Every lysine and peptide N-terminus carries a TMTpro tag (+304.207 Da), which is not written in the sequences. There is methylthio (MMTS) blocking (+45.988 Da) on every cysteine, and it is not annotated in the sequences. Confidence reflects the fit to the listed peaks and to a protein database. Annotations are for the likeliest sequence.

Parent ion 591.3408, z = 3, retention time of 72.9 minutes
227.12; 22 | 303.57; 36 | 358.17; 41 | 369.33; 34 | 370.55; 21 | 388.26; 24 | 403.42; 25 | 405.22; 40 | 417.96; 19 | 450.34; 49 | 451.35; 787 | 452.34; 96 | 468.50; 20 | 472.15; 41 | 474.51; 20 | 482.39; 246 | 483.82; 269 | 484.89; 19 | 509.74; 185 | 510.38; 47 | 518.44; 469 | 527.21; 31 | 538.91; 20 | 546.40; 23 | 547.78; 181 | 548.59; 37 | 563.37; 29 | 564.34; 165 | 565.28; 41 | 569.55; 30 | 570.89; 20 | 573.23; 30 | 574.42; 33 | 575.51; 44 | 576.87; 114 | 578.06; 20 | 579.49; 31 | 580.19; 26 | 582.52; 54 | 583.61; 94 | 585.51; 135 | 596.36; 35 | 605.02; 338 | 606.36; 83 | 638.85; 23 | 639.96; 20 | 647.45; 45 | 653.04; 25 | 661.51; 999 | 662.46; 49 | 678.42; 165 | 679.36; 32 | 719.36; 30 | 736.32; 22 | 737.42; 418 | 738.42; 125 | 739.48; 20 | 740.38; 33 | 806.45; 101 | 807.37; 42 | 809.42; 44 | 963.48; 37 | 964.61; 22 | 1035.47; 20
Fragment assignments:
y1: 451.35
y6++: 547.78
parent-H2O+++: 585.51
Match: FRAERQDNK (0.90)
Calculated mass: 1770.9986 Da; Error: +1.1 ppm; Explained intensity: 17%; Cleavages seen: 2 of 8; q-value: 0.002; Taxon: Homo sapiens; Measured neutral mass: 1771.001 Da

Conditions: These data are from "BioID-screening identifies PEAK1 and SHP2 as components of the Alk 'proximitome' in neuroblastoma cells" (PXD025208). This one is from Homo sapiens. Streptavidin pull-down of biotinylated proteins, on-bead LysC/trypsin digestion, TMTpro 16-plex labelling, high-pH reversed-phase fractionation into 5 fractions; nanoLC C18 on Orbitrap Fusion Lumos, SPS-MS3 reporter quantitation. The proteins underwent trypsin digestion. Setup: Orbitrap Fusion Lumos, CID. Fragment m/z values are accurate only to about 0.5.